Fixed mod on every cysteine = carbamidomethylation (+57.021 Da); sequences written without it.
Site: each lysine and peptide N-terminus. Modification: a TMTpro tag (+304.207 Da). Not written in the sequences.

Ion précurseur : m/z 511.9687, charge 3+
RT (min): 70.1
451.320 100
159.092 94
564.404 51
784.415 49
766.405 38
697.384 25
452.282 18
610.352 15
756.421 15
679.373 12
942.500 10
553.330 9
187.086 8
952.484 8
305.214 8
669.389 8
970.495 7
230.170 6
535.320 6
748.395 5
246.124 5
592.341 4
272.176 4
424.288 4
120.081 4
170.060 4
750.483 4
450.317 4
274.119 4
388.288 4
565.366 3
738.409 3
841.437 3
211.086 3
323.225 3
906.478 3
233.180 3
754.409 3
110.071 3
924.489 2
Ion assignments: y(1) at 451.320, y(2) at 564.404, y(3) at 750.483, b(1) at 452.282, b(2) at 553.330, b(3) at 610.352, b(4) at 697.384, b(5) at 784.415, b(6) at 970.495, b(2)-H2O at 535.320, b(3)-H2O at 592.341, b(4)-H2O at 679.373, b(5)-H2O at 766.405, b(6)-H2O at 952.484, a(1) at 424.288, a(4) at 669.389, a(5) at 756.421, a(6) at 942.500, int. SW-CO at 246.124, int. SW at 274.119, immonium F at 120.081, immonium W at 159.092, cleaved tag at 305.214
Best hit: FTGSSWIK, 0.99
PTMs: only the fixed ones | Molecular formula: C60[13C]14H114N12[15N]4O18 | Calculated mass: 1532.8848 Da | Precursor mass error: -0.4 ppm | Intensity explained: 89% | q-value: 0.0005

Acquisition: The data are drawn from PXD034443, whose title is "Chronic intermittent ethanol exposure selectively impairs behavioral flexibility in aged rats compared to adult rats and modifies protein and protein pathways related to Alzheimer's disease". Species of origin: Rattus norvegicus. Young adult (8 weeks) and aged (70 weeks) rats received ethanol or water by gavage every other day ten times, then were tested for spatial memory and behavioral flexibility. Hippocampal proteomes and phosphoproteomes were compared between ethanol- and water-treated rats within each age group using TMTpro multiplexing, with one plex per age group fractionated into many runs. Sample conditions: material: hippocampus; time: young adult (8 weeks old at start); tmt mix: ethanol gavage and water gavage rats; fraction: 20. Proteolytic enzyme: trypsin. Mass spectrometer used: Q Exactive HF.